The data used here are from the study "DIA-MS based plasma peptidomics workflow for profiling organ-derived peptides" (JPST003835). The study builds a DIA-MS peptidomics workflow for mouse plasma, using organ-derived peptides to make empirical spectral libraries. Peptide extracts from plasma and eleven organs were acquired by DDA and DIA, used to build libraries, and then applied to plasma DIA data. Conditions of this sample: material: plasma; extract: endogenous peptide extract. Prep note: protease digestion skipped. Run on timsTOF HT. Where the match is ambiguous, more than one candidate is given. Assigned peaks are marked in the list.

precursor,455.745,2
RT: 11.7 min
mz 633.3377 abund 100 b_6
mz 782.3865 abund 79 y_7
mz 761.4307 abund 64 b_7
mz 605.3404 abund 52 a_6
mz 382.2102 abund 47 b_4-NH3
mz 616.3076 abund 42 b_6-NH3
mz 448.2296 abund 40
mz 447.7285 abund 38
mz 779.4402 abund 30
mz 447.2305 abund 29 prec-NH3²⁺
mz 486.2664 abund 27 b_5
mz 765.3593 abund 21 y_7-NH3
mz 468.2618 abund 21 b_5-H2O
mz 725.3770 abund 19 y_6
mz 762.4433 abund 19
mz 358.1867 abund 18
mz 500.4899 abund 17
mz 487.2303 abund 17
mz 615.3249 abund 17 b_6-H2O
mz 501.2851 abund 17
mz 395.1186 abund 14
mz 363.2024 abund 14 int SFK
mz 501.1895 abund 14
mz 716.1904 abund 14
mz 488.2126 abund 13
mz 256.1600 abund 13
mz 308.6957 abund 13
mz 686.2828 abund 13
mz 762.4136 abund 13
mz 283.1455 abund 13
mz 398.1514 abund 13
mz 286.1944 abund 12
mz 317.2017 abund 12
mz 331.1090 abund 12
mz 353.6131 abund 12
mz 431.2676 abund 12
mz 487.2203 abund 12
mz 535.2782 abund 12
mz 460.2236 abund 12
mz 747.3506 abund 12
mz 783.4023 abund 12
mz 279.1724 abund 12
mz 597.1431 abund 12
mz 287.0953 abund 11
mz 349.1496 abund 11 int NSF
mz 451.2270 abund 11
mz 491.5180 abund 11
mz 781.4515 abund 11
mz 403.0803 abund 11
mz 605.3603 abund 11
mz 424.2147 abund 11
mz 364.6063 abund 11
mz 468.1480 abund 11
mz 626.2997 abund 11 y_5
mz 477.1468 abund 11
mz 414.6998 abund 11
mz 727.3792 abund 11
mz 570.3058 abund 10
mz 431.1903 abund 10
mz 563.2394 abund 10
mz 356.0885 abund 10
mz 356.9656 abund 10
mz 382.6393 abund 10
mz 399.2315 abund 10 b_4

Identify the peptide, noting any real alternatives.
KGVNSFKM
Match confidence: almost certain, 99%

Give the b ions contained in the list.
b4, b5, b6 and b7.